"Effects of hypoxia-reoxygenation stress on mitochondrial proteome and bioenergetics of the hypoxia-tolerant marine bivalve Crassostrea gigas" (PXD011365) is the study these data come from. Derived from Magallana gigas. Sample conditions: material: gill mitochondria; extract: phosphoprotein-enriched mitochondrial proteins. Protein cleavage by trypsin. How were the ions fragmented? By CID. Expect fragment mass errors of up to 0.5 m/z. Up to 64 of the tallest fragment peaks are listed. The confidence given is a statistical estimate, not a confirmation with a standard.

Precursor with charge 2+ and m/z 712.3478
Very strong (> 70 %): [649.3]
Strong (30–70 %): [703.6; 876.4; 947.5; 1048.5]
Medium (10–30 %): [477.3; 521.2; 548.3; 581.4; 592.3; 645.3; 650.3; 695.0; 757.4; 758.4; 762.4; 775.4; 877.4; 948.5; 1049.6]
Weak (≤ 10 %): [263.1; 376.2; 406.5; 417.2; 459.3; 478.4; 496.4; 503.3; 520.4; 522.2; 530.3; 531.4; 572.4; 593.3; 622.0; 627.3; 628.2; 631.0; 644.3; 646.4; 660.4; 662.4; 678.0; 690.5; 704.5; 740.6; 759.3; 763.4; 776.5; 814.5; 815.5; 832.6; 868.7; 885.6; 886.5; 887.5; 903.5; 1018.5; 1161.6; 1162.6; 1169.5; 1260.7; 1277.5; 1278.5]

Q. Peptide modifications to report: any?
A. Yes, the peptide bears carbamidomethylation on C11.

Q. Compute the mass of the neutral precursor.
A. The neutral mass is 1422.681 Da, from (m/z − 1.00728) × 2.

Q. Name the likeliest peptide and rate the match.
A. FDLTANLGADC[+57.0215]VK
Estimated probability: 99%

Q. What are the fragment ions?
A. y4 at 521.2, y5 at 592.3, y6 at 649.3, y7 at 762.4, y8 at 876.4, y9 at 947.5, y10 at 1048.5, y11 at 1161.6, y11++ at 581.4, b2 at 263.1, b3 at 376.2, b4 at 477.3, b5 at 548.3, b6 at 662.4, b7 at 775.4, b9 at 903.5, b10 at 1018.5, b12 at 1277.5, y4-H2O at 503.3, b4-H2O at 459.3, b5-H2O at 530.3, b6-H2O at 644.3, b6-NH3 at 645.3, b7-H2O at 757.4, b7-NH3 at 758.4, b8-H2O at 814.5, b8-NH3 at 815.5, b9-H2O at 885.6, b9-NH3 at 886.5, b12-NH3 at 1260.7, a5 at 520.4, precursor-H2O++ at 703.6, b4 13C at 478.4, y4 13C at 522.2, b5-H2O 13C at 531.4, y5 13C at 593.3, b6-NH3 13C at 646.4, y6 13C at 650.3, b7-NH3 13C at 759.3, y7 13C at 763.4, b7 13C at 776.5, y8 13C at 877.4, b9-NH3 13C at 887.5, y9 13C at 948.5, y10 13C at 1049.6, y11 13C at 1162.6, b12 13C at 1278.5

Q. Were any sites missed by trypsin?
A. No missed cleavages.

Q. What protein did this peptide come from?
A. Putative sodium/potassium-transporting ATPase subunit beta-2 (CGI_10028508, K1R7J6), residues 169 to 181; number of other genes with the same peptide: 3.